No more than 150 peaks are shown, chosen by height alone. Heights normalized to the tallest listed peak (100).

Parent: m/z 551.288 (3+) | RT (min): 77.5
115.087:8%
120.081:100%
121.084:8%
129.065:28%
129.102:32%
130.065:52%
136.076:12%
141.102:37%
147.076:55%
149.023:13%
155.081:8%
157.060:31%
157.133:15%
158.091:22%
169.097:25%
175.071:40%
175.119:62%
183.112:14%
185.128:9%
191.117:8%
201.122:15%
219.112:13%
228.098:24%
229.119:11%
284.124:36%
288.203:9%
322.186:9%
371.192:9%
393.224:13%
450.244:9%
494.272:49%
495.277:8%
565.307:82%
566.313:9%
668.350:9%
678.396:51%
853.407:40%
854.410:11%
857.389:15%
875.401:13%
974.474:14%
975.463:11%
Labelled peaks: 175.119 [y1 +R]; 322.186 [y2 +F]; 393.224 [y3 +A]; 494.272 [y4 +T]; 565.307 [y5 +A]; 678.396 [y6 +L]; 175.071 [b2 +SS]; 875.401 [b8]; 974.474 [b9 +V]; 158.091 [y1-NH3]; 157.060 [b2-H2O]; 228.098 [b3-H2O]; 857.389 [b8-H2O]; 147.076 [a2]; 157.133 [internal-LA-CO]; 183.112 [internal-TV-H2O]; 185.128 [internal-LA]; 191.117 [internal-AF-CO]; 201.122 [internal-TV]; 219.112 [internal-AF]; 120.081 [immonium F]; 121.084 [immonium F+i]; 495.277 [y4+i]; 566.313 [y5+i]
Assignment: SSAADRWTVLATAFR, 99%
Modifications: none
Elemental formula: C73H114N22O22
Share of listed intensity explained: 65%
Backbone bonds with an ion: 8 of 14
Measured neutral mass: 1650.842 Da
Order not shown by the fragments: A3-T8

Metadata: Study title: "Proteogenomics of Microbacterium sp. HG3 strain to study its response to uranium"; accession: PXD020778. The biological source of the sample is Microbacterium sp. Sample details: strain: HG3. Digestion of the proteins employed trypsin. MS instrument: Q Exactive HF.